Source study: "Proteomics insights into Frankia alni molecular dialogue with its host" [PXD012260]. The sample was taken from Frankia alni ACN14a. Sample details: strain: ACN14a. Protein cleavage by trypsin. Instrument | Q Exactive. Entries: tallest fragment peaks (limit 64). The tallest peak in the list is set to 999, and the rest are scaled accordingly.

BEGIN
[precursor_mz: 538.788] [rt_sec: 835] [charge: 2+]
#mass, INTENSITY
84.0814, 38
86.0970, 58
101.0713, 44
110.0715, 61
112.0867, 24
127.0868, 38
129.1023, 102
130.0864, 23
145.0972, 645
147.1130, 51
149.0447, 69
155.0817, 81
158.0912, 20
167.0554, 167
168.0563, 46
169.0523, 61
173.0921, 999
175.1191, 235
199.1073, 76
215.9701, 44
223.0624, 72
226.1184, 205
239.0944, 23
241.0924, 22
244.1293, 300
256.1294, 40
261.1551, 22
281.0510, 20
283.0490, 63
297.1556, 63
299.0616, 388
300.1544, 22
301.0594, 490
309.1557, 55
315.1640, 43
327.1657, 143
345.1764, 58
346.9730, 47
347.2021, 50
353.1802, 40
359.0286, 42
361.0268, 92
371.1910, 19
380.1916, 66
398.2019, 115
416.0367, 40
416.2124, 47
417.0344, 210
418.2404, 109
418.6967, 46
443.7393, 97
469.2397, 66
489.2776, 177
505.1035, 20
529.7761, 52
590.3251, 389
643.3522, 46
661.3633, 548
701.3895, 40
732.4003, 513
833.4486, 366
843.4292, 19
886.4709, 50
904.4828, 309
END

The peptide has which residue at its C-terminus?
The residue is arginine (R).

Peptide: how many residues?
The peptide is 12 residues long.

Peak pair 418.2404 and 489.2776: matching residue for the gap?
The gap comes to 71.0372. The residue that fits is alanine (A), residue mass 71.0371.

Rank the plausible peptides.
- TAATAATAATAR (99%)

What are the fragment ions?
175.1191 = y1 +R | 347.2021 = y3 +TA | 418.2404 = y4 +A | 489.2776 = y5 +A | 590.3251 = y6 +T | 661.3633 = y7 +A | 732.4003 = y8 +A | 833.4486 = y9 +T | 904.4828 = y10 +A | 173.0921 = b2 +TA | 244.1293 = b3 +A | 345.1764 = b4 +T | 416.2124 = b5 +A | 158.0912 = y1-NH3 | 643.3522 = y7-H2O | 886.4709 = y10-H2O | 443.7393 = y10-H2O 2+ | 155.0817 = b2-H2O | 226.1184 = b3-H2O | 327.1657 = b4-H2O | 398.2019 = b5-H2O | 469.2397 = b6-H2O | 145.0972 = a2 | 315.1640 = int. AATA | 112.0867 = immonium R-NH3

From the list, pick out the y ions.
y1, y3, y4, y5, y6, y7, y8, y9 and y10.

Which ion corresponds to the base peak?
The ion at m/z 173.0921 is b2, corresponding to the first 2 residues (TA), charge 1+.

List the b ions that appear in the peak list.
b2, b3, b4 and b5.

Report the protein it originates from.
TetR-family transcriptional regulator (FRAAL3977, Q0RIP8), residues 155 to 166.